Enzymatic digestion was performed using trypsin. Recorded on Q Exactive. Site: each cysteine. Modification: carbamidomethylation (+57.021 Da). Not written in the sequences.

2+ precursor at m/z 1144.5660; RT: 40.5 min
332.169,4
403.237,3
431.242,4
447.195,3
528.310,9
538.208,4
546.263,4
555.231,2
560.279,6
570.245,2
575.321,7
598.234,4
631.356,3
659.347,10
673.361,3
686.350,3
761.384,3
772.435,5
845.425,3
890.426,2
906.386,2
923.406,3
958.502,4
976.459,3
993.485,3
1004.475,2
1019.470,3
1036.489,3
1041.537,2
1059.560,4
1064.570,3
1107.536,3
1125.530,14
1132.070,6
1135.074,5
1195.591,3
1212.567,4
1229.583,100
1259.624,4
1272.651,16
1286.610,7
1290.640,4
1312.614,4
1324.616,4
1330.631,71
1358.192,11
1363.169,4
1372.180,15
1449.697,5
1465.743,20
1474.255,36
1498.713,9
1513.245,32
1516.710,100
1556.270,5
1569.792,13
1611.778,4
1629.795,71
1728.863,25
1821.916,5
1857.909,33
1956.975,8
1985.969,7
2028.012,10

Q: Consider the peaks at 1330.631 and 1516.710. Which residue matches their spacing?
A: Here the gap is 186.079, a match for tryptophan (W) with its residue mass of 186.079.

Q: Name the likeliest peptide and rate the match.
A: IM(ox)AVEVLWTPQNEADALSER 0.99

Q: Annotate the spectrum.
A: b3 at 332.169; int. M(ox)AVE at 447.195; b5 at 560.279; y5 at 575.321; a6 at 631.356; b6 at 659.347; y7 at 761.384; b7 at 772.435; y8 at 890.426; y9 at 1004.475; b9 at 1059.560; y11-NH3 at 1212.567; y11 at 1229.583; y12-H2O at 1312.614; y12 at 1330.631; y13-H2O at 1498.713; y13 at 1516.710; y14-H2O at 1611.778; y14 at 1629.795; y15 at 1728.863; y16 at 1857.909; y17 at 1956.975; y18 at 2028.012

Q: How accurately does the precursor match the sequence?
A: m/z (calc) = 1144.5650; error = +0.9 ppm.

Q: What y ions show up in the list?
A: y5, y7, y8, y9, y11, y12, y13, y14, y15, y16, y17 and y18.

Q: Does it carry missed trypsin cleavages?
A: No missed sites.

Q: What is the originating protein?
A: FLUCTUATING-LIGHT-ACCLIMATION protein 1, chloroplastic (FLAP1, Q8RWI0), residues 360 to 379; number of other genes with the same peptide: 1.